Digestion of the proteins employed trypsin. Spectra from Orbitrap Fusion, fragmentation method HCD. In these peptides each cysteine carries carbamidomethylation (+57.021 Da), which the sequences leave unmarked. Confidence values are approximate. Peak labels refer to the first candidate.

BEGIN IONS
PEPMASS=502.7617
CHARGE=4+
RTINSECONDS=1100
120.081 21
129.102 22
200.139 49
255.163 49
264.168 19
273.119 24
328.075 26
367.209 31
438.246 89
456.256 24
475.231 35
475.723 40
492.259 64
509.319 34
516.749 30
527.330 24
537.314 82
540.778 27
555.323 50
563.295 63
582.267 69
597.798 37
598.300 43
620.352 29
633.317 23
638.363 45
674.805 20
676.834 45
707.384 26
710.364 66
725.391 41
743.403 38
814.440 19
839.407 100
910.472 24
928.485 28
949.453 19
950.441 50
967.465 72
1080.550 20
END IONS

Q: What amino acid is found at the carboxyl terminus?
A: Lysine, i.e. K.

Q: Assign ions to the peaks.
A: imm F 120.081 | y_1-H2O 129.102 | internal SAN 273.119 | b_3-H2O 367.209 | b_4-H2O 438.246 | b_4 456.256 | y_4-NH3 475.231 | y_8-NH3++ 475.723 | y_4 492.259 | a_5 527.330 | b_5-H2O 537.314 | y_9++ 540.778 | b_5 555.323 | y_5 563.295 | y_10++ 597.798 | y_10++ iso1 598.300 | y_11++ 633.317 | b_6-H2O 638.363 | y_12++ 676.834 | y_6 710.364 | b_7-H2O 725.391 | b_7 743.403 | b_8 814.440 | y_7 839.407 | b_9-H2O 910.472 | b_9 928.485 | y_8-H2O 949.453 | y_8-NH3 950.441 | y_8 967.465 | y_9 1080.550

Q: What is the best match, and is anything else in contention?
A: EVRAVTSANIQEFAGCKK (99%)

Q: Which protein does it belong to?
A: Receptor tyrosine-protein kinase erbB-2 (ERBB2, P04626), residues 352 to 369.

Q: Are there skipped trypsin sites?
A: Uncut after R3 and K17; total 2.